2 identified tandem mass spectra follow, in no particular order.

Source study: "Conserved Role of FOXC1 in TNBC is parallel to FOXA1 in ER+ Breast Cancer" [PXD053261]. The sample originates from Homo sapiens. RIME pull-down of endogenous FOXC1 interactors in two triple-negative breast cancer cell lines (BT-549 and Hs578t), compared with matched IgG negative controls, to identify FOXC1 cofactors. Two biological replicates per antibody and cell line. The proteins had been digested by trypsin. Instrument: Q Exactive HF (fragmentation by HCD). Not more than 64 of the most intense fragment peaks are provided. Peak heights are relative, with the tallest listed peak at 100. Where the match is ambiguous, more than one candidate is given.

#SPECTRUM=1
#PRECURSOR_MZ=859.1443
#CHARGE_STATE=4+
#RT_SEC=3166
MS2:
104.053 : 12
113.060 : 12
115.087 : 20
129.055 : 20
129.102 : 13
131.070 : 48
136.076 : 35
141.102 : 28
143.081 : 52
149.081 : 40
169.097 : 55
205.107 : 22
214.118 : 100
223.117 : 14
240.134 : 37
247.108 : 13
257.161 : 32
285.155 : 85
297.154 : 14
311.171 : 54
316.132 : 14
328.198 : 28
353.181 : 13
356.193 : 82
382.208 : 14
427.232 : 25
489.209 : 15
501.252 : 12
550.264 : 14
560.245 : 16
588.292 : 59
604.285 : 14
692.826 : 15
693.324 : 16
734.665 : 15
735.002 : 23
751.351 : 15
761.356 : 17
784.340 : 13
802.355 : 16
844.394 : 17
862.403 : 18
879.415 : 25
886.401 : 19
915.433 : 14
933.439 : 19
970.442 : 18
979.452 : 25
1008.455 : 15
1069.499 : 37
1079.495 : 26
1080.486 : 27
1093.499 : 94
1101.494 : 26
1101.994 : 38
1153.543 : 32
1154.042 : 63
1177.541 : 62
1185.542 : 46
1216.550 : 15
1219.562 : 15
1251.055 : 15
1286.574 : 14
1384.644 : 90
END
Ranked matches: {"AAAAAAGGGYTAMPAPM[+15.9949]SVYSHPAHAEQYPGGMAR": "good", "AAAAAAGGGYTAM[+15.9949]PAPMSVYSHPAHAEQYPGGMAR": "speculative"}
Positional isomers that this scan does not fully resolve.
Molecular formula: C148H221N43O46S3
Share of listed intensity explained: 68%
Neutral mass: 3432.548 Da
Peak annotations for the leading candidate:
588.29 y6
751.35 y7
879.42 y8
1008.46 y9
1079.50 y10
1216.55 y11
1384.64 y13
692.83 y13(2+)
886.40 y16(2+)
979.45 y18(2+)
1101.49 y20(2+)
734.67 y20(3+)
1185.54 y22(2+)
1251.06 y23(2+)
1286.57 y24(2+)
143.08 b2
214.12 b3
285.16 b4
356.19 b5
427.23 b6
761.36 b10
862.40 b11
933.44 b12
970.44 y18-H2O(2+)
1069.50 y20-CH4SO(2+)
1153.54 y22-CH4SO(2+)
844.39 b11-H2O
915.43 b12-H2O
115.09 a2
257.16 a4
328.20 a5
141.10 PA-CO internal
169.10 PA internal
316.13 APM[+15.9949] internal
104.05 Imm-M
136.08 Imm-Y
693.32 y13(2+)+i
735.00 y20(3+)+i
1101.99 y20(2+)+i
1154.04 y22-CH4SO(2+)+i

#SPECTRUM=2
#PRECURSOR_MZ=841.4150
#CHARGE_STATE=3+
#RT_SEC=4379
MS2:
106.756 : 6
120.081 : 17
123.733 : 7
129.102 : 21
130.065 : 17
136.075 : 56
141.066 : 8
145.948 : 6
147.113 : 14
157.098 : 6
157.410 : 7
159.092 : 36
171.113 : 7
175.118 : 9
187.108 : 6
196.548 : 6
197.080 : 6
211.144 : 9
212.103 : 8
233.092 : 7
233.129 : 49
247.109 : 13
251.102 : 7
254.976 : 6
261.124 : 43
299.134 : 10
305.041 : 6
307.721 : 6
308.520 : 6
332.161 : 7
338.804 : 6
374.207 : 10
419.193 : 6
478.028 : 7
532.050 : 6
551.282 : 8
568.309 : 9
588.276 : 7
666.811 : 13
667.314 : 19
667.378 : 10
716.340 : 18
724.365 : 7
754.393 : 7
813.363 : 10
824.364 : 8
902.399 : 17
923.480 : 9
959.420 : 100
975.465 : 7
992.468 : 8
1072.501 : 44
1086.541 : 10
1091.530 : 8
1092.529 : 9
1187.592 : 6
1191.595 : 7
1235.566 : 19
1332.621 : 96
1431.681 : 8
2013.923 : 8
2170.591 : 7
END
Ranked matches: {"YSVSSPNSLGVVPYLGGEQSYYR": "firm"}
Molecular formula: C114H168N28O37
Share of listed intensity explained: 68%
Neutral mass: 2521.223 Da
Peak annotations:
175.12 y1
588.28 y4
716.34 y5
902.40 y7
959.42 y8
1072.50 y9
1235.57 y10
1332.62 y11
666.81 y11(2+)
1431.68 y12
251.10 b2
992.47 b10
1091.53 b11
233.09 b2-H2O
332.16 b3-H2O
419.19 b4-H2O
129.10 GV-CO internal
157.10 GV internal
171.11 LG internal
187.11 SV internal
212.10 PN internal
233.13 PY-CO internal
261.12 PY internal
299.13 SPN internal
374.21 PYL internal
568.31 PNSLGV internal
136.08 Imm-Y
667.31 y11(2+)+i
1092.53 b11+i